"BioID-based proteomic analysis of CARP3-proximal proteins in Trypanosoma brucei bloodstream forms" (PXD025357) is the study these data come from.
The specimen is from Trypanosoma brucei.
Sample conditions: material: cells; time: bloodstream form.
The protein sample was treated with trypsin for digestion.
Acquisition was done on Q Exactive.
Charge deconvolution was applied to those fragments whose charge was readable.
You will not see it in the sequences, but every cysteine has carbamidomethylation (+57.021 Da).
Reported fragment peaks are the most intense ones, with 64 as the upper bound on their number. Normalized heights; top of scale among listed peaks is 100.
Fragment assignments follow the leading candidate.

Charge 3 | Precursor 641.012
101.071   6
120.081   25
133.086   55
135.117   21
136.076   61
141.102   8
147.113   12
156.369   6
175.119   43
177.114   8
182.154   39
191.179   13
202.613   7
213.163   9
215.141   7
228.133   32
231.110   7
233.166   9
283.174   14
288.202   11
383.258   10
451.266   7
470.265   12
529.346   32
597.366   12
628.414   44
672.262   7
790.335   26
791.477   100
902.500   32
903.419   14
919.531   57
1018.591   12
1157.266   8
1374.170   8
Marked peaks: 101.07: Imm-Q, 136.08: Imm-Y, 175.12: y1, 228.13: int(VQ), 288.20: y2, 529.35: y4, 628.41: y5, 790.34: b7, 791.48: y6, 902.50: y7-NH3, 903.42: b8, 919.53: y7, 1018.59: y8
Interpretation: TPNNYEALVQYVQLLR
Probability correct: 0.99
Mods: none; Molecular formula: C87H137N23O26; Calculated monoisotopic mass: 1920.0105 Da; Matched intensity: 61%; Backbone bonds with an ion: 8 of 15; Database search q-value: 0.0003; Source protein: Uncharacterized protein (Tb09.160.5670, Q38EI1); Position in protein: 988-1003; Organism: Trypanosoma brucei; Order taken from the database: T1-A7, Q13-L14